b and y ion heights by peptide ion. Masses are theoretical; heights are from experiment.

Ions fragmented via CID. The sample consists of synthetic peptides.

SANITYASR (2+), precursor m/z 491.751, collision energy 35
(159.076 40) b2
(175.119 30) y1
(262.151 80) y2
(273.119 160) b3
(333.188 150) y3
(386.203 380) b4
(412.717 280) y7++
(448.235 30) y8++
(496.251 70) y4
(597.299 999) y5
(650.314 60) b6
(710.383 180) y6
(721.352 40) b7
(808.384 20) b8
(824.426 220) y7

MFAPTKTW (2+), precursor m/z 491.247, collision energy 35
(205.097 190) y1
(279.116 559) b2
(306.145 20) y2
(316.674 30) y5++
(350.153 699) b3
(352.192 100) y6++
(389.202 20) b7++
(425.727 30) y7++
(434.240 20) y3
(447.206 10) b4
(535.287 20) y4
(632.340 949) y5
(676.349 20) b6
(703.377 999) y6
(777.396 160) b7
(850.446 90) y7

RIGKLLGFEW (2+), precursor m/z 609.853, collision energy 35
(205.097 180) y1
(270.192 170) b2
(327.214 90) b3
(334.140 170) y2
(369.753 20) b7++
(443.287 90) b8++
(446.750 100) y7++
(455.309 240) b4
(475.261 20) y8++
(481.208 50) y3
(507.808 999) b9++
(531.803 50) y9++
(538.230 70) y4
(568.393 340) b5
(651.314 100) y5
(681.477 589) b6
(738.498 220) b7
(764.398 70) y6
(885.567 629) b8
(892.493 20) y7
(949.514 30) y8
(1014.609 280) b9
(1062.598 40) y9

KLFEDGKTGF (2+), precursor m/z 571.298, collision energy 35
(166.086 54) y1
(223.108 64) y2
(242.186 150) b2
(324.155 129) y3
(389.255 129) b3
(409.724 21) b7++
(452.250 86) y4
(460.248 150) b8++
(488.759 398) b9++
(507.251 21) y9++
(509.272 892) y5
(518.297 247) b4
(624.299 698) y6
(633.324 687) b5
(690.346 64) b6
(753.341 301) y7
(818.441 516) b7
(900.410 999) y8
(919.488 32) b8
(976.510 32) b9
(1013.494 548) y9

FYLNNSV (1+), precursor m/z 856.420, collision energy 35
(311.139 168) b2
(319.161 34) y3
(424.223 146) b3
(433.204 281) y4
(538.266 370) b4
(546.288 786) y5
(652.309 842) b5
(709.352 67) y6
(739.341 999) b6

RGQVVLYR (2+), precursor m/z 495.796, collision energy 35
(175.119 470) y1
(214.130 10) b2
(270.666 230) b5++
(325.205 20) y5++
(327.208 20) b6++
(338.182 120) y2
(342.188 10) b3
(389.235 20) y6++
(408.740 20) b7++
(417.745 40) y7++
(441.257 200) b4
(451.266 110) y3
(540.325 480) b5
(550.335 160) y4
(649.403 140) y5
(653.409 999) b6
(777.462 150) y6
(816.473 939) b7
(834.483 609) y7

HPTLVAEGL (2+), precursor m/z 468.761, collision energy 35
(189.123 430) y2
(225.129 30) b4++
(235.119 30) b2
(310.182 20) b6++
(318.166 170) y3
(374.703 70) b7++
(389.203 470) y4
(403.214 999) b8++
(449.251 80) b4
(488.271 60) y5
(548.319 400) b5
(601.356 20) y6
(619.356 340) b6
(702.403 20) y7
(748.399 869) b7
(805.420 539) b8

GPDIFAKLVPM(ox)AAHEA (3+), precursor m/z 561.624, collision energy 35
(270.108 80) b3
(356.156 40) y3
(371.663 999) y7++
(383.193 100) b4
(421.742 40) b8++
(427.194 20) y4
(471.276 200) b9++
(477.739 10) y9++
(498.231 40) y5
(519.803 10) b10++
(530.261 70) b5
(541.787 40) y10++
(577.305 190) y11++
(593.320 20) b11++
(601.298 30) b6
(645.266 30) y6
(650.840 769) y12++
(664.358 30) b13++
(707.382 130) y13++
(729.393 40) b7
(732.887 30) b14++
(742.319 769) y7
(764.895 180) y14++
(797.408 10) b15++
(813.421 190) y15++
(841.387 20) y8
(842.477 70) b8
(941.545 370) b9
(954.471 10) y9

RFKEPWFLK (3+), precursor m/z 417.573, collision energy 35
(147.113 70) y1
(216.640 10) b3++
(260.197 70) y2
(281.161 360) b4++
(304.177 110) b2
(329.687 90) b5++
(345.702 999) y5++
(407.265 160) y3
(422.727 20) b6++
(432.272 290) b3
(496.261 130) b7++
(552.803 340) b8++
(561.314 529) b4
(593.345 100) y4
(690.397 370) y5
(819.440 10) y6

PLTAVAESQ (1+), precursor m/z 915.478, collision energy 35
(312.192 80) b3
(383.229 170) b4
(434.188 70) y4
(482.297 430) b5
(533.257 70) y5
(553.334 330) b6
(604.294 100) y6
(682.377 999) b7
(705.341 90) y7
(769.409 919) b8